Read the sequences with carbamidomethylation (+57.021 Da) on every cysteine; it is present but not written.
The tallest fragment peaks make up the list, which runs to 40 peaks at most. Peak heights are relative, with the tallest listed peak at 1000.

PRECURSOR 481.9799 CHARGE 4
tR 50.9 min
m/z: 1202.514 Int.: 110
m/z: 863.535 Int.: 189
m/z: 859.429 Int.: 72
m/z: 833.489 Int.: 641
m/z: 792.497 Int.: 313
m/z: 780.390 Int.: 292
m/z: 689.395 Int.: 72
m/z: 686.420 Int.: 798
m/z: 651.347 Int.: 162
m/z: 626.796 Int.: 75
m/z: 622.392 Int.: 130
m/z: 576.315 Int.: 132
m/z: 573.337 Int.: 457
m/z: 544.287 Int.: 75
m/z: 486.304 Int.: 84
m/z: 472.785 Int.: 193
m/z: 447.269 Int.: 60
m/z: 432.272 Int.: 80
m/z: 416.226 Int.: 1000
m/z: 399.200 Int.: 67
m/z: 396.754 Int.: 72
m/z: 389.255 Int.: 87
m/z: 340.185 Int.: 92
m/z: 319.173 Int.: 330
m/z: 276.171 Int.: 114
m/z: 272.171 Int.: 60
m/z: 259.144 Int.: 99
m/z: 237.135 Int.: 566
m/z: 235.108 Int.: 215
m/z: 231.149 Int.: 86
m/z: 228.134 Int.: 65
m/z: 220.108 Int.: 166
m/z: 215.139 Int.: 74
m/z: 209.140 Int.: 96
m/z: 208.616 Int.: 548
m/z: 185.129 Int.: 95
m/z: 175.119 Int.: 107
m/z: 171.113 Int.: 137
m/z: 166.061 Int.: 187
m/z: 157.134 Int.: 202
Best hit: VHPIELCKDCEGAPGSR - near certain
Modified residues: only the fixed ones | Calculated monoisotopic mass: 1923.8931 Da | Error: -1.4 ppm | Protein's organism: Aquifex aeolicus | Observed mass: 1923.890 Da | Stretches of unproven order: V1-H2, P3-I4, C7-C10, G12-A13, G15-S16
Labelled peaks:
m/z: 1202.514 Int.: 110 <?>
m/z: 863.535 Int.: 189 <?>
m/z: 859.429 Int.: 72 <?>
m/z: 833.489 Int.: 641 <?>
m/z: 792.497 Int.: 313 <?>
m/z: 780.390 Int.: 292 <?>
m/z: 689.395 Int.: 72 <b6>
m/z: 686.420 Int.: 798 <?>
m/z: 651.347 Int.: 162 <?>
m/z: 626.796 Int.: 75 <b10(2+)>
m/z: 622.392 Int.: 130 <?>
m/z: 576.315 Int.: 132 <b5>
m/z: 573.337 Int.: 457 <?>
m/z: 544.287 Int.: 75 <y6>
m/z: 486.304 Int.: 84 <?>
m/z: 472.785 Int.: 193 <?>
m/z: 447.269 Int.: 60 <b4>
m/z: 432.272 Int.: 80 <?>
m/z: 416.226 Int.: 1000 <y4>
m/z: 399.200 Int.: 67 <y4-17>
m/z: 396.754 Int.: 72 <?>
m/z: 389.255 Int.: 87 <?>
m/z: 340.185 Int.: 92 <PIE internal>
m/z: 319.173 Int.: 330 <y3>
m/z: 276.171 Int.: 114 <?>
m/z: 272.171 Int.: 60 <?>
m/z: 259.144 Int.: 99 <?>
m/z: 237.135 Int.: 566 <b2>
m/z: 235.108 Int.: 215 <?>
m/z: 231.149 Int.: 86 <?>
m/z: 228.134 Int.: 65 <?>
m/z: 220.108 Int.: 166 <?>
m/z: 215.139 Int.: 74 <?>
m/z: 209.140 Int.: 96 <a2>
m/z: 208.616 Int.: 548 <y4(2+)>
m/z: 185.129 Int.: 95 <?>
m/z: 175.119 Int.: 107 <y1>
m/z: 171.113 Int.: 137 <?>
m/z: 166.061 Int.: 187 <?>
m/z: 157.134 Int.: 202 <?>

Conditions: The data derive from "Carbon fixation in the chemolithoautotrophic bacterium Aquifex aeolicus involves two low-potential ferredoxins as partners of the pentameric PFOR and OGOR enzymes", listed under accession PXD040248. The origin of the sample is Aquifex aeolicus. Conditions of this sample: strain: VF5; material: cells; medium: SME mineral medium with H2/CO2 and thiosulfate; time: late exponential phase; extract: soluble fraction. The proteins underwent trypsin digestion. Mass spectrometer Q Exactive, fragmentation HCD.